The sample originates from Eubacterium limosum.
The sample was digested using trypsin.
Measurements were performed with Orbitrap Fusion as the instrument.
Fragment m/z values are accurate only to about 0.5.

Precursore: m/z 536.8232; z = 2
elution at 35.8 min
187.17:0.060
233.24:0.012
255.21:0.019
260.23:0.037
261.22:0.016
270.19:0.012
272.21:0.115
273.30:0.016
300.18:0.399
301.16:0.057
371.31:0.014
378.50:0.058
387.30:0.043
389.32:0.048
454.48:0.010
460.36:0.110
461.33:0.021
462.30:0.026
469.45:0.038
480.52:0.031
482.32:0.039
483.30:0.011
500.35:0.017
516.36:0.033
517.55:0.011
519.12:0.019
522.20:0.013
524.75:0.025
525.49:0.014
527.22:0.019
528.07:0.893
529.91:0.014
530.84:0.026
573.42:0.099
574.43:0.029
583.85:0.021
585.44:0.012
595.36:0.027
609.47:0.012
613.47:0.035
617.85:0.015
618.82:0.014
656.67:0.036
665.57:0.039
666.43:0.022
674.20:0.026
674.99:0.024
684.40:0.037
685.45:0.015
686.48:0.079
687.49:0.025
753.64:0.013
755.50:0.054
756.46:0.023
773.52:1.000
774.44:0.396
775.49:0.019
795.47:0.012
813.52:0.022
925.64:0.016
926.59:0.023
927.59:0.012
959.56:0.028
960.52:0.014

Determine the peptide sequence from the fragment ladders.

Given a precursor m/z of 536.8232 and a charge of 2+, the neutral mass equals 1071.632 Da.

The y-ion series, read from the C-terminus, with a start of 19.018 (water plus a proton):
y2 260.23: +241.21 = perhaps K/Q + L/I (order unknown)
y3 389.32: +129.09 = E
y4 460.36: +71.04 = A
y5 573.42: +113.06 = L/I
y6 686.48: +113.06 = L/I
y7 773.52: +87.04 = S
y8 959.56: +186.04 = W
From the final y ion to the whole peptide (MH+): 113.08 = L/I

The b ions, taken from the N-terminus, build up from a proton (1.007):
b2 300.18: +299.17 = perhaps L/I + W (order unknown)
b ion 613.47: +313.29 = a gap, left open
b ion 684.40: +70.93 = A
b ion 813.52: +129.12 = E
b ion 926.59: +113.07 = L/I
End of the b ladder to MH+ - H2O: 128.04 = K/Q

The spectrum is assigned to LWSLLAELK, calculated mass 1071.633 Da. The ladders do not distinguish L from I or K from Q.

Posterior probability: 0.99
Marked peaks:
260.23,y2
272.21,a2
300.18,b2
389.32,y3
460.36,y4
461.33,y4 13C
482.32,b4-H2O
483.30,b4-H2O 13C
528.07,prec-H2O++
573.42,y5
574.43,y5 13C
595.36,b5-H2O
613.47,b5
684.40,b6
685.45,b6 13C
686.48,y6
687.49,y6 13C
755.50,y7-H2O
773.52,y7
774.44,y7 13C
813.52,b7
926.59,b8
927.59,b8 13C
959.56,y8
960.52,y8 13C